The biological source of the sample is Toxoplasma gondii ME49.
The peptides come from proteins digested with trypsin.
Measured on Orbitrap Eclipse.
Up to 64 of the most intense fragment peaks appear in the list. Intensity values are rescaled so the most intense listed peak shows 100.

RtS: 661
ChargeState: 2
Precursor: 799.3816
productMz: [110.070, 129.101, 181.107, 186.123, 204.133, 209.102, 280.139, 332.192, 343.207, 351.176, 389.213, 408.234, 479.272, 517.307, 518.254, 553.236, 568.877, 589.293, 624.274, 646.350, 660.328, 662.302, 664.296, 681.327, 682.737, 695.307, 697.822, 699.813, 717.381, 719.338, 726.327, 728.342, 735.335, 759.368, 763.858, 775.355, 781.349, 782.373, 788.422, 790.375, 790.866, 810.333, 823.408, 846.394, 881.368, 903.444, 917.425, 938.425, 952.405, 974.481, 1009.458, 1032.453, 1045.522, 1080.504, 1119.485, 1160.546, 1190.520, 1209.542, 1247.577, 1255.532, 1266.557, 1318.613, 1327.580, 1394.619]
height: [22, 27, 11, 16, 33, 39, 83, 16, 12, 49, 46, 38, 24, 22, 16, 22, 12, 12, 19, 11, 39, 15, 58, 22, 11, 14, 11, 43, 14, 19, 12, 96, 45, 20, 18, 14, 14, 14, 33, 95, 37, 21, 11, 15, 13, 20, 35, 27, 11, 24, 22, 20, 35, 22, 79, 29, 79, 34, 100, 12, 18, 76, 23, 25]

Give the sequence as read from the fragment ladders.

A neutral mass of 1596.749 Da follows from the precursor at m/z 799.3816 with charge 2+.

We read the y series from the C-terminus, starting from water plus a proton (19.018):
y2 204.133: +185.115 = a gap (could be G + K, in either order)
y(n) 332.192: +128.059 = a gap (could be Q, or A + G, in either order)
y(n) 389.213: +57.021 = G
y(n) 518.254: +129.041 = E
y(n) 589.293: +71.039 = A
y(n) 660.328: +71.035 = A
y(n) 775.355: +115.027 = D
y(n) 846.394: +71.039 = A
y(n) 917.425: +71.031 = A
y(n) 1032.453: +115.028 = D
y(n) 1119.485: +87.032 = S
y(n) 1190.520: +71.035 = A
y(n) 1327.580: +137.060 = H
Mass difference, last y ion to MH+: 270.18 = an unresolved gap

b series read N-terminus first; origin at a proton (1.007):
b(n) 408.234: +407.227 = an unresolved gap
b(n) 479.272: +71.038 = A
b(n) 681.327: +202.055 = a gap (could be D + S, in either order)
b(n) 823.408: +142.081 = a gap consistent with A + A
b(n) 938.425: +115.017 = D
b(n) 1009.458: +71.033 = A
b(n) 1080.504: +71.046 = A
b(n) 1209.542: +129.038 = E
b(n) 1266.557: +57.015 = G
b(n) 1394.619: +128.062 = a gap (could be Q, or A + G, in either order)
Remaining mass between the last b ion and MH+ - H2O: 185.13 = a gap (could be G + K, in either order)

Partial sequence: [gap 270.18]HASDAADAAEG[gap 128.062][gap 185.115].

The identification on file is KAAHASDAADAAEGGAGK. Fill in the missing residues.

KAA accounts for the 270.18 gap (calc. 270.169).
GA accounts for the 128.062 gap (calc. 128.059).
GK accounts for the 185.115 gap (calc. 185.116).
Calculated mass 1596.749 Da; observed 1596.749 Da.

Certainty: very high
Peak labels: 110.070 = imm(H) | 129.101 = y1-H2O | 181.107 = AH-CO internal | 186.123 = y2-H2O | 204.133 = y2 | 209.102 = AH internal | 280.139 = AAH internal | 332.192 = y4 | 351.176 = AAHA internal | 389.213 = y5 | 408.234 = b4 | 479.272 = b5 | 518.254 = y6 | 589.293 = y7 | 660.328 = y8 | 662.302 = b15²⁺ | 664.296 = y15²⁺ | 681.327 = b7 | 697.822 = b16²⁺ | 699.813 = y16²⁺ | 726.327 = b17²⁺ | 735.335 = y17²⁺ | 775.355 = y9 | 790.375 = prec-H2O²⁺ | 790.866 = prec-NH3²⁺ | 823.408 = b9 | 846.394 = y10 | 917.425 = y11 | 938.425 = b10 | 1009.458 = b11 | 1032.453 = y12 | 1080.504 = b12 | 1119.485 = y13 | 1190.520 = y14 | 1209.542 = b13 | 1266.557 = b14 | 1327.580 = y15 | 1394.619 = b16